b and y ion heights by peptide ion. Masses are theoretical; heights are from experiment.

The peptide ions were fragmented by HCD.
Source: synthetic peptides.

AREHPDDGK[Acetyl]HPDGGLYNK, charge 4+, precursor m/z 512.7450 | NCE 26
- 518.911,100 <y14^3>
- 494.247,59 <b4>
- 432.217,55 <y8^2>
- 812.877,32 <b15^2>
- 593.273,31 <b10^2>
- 466.545,11 <b12^3>
- 504.559,11 <b14^3>
- 542.254,11 <b15^3>
- 863.426,11 <y8>
- 395.851,10 <b10^3>
- 756.335,10 <b14^2>
- 894.408,10 <b16^2>
- 147.113,9 <y1>
- 651.346,9 <y6>
- 777.863,9 <y14^2>
- 353.667,8 <b6^2>
- 671.823,8 <y12^2>
- 729.336,8 <y13^2>
- 766.373,8 <y7>
- 524.744,7 <b9^2>
- 1048.481,7 <b9>
- 261.156,5 <y2>
- 411.180,5 <b7^2>
- 247.627,4 <b4^2>
- 131.081,2 <y2^2>
- 424.219,2 <y3>
- 500.746,2 <y9^2>
- 614.309,2 <y11^2>

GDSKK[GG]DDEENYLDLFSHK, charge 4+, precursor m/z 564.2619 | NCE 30
- 746.383,100 <y6>
- 518.272,54 <y4>
- 616.755,45 <b10^2>
- 698.287,36 <b11^2>
- 631.356,32 <y5>
- 371.204,29 <y3>
- 859.467,22 <y7>
- 559.733,18 <b9^2>
- 284.172,15 <y2>
- 316.182,14 <y5^2>
- 173.056,13 <b2>
- 812.342,11 <b13^2>
- 373.695,7 <y6^2>
- 147.113,6 <y1>
- 259.640,6 <y4^2>
- 430.237,6 <y7^2>
- 511.769,6 <y8^2>
- 694.664,6 <y16^3>
- 568.790,5 <y9^2>
- 495.212,4 <b8^2>
- 260.088,3 <b3>
- 697.833,3 <y11^2>
- 754.829,3 <b12^2>
- 1022.531,3 <y8>
- 1118.460,3 <b9>
- 1232.503,3 <b10>
- 733.006,2 <y17^3>
- 745.348,2 <b6>
- 989.417,2 <b8>
- 373.177,1 <b6^2>
- 430.691,1 <b7^2>
- 665.653,1 <y15^3>

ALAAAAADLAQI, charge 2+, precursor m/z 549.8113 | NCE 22
- 768.425,100 <b9>
- 132.102,97 <y1>
- 260.160,91 <y2>
- 185.128,75 <b2>
- 655.341,74 <b8>
- 469.277,70 <b6>
- 398.240,65 <b5>
- 256.166,61 <b3>
- 839.462,61 <b10>
- 327.203,51 <b4>
- 967.521,42 <b11>
- 772.420,31 <y8>
- 701.383,29 <y7>
- 331.198,26 <y3>
- 630.346,21 <y6>
- 914.494,18 <y10>
- 843.457,17 <y9>
- 444.282,13 <y4>

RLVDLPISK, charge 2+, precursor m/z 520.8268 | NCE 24
- 484.288,100 <b4>
- 807.509,90 <b7>
- 557.366,75 <y5>
- 234.145,68 <y2>
- 597.372,46 <b5>
- 894.541,34 <b8>
- 347.716,30 <b6^2>
- 147.113,25 <y1>
- 444.282,19 <y4>
- 447.774,8 <b8^2>
- 404.258,5 <b7^2>

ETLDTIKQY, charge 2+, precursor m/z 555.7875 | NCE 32
- 182.081,100 <y1>
- 438.235,83 <y3>
- 767.393,56 <y6>
- 231.098,42 <b2>
- 652.366,32 <y5>
- 880.477,27 <y7>
- 310.140,26 <y2>
- 551.319,25 <y4>
- 560.256,11 <b5>
- 981.525,9 <y8>
- 929.494,8 <b8>

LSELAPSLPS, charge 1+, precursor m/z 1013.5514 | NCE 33
- 203.103,100 <y2>
- 500.271,77 <y5>
- 330.166,58 <b3>
- 514.287,26 <b5>
- 316.187,25 <y3>
- 443.250,20 <b4>
- 698.372,18 <b7>
- 811.456,13 <b8>
- 201.123,8 <b2>
- 571.309,7 <y6>
- 403.219,3 <y4>
- 611.340,3 <b6>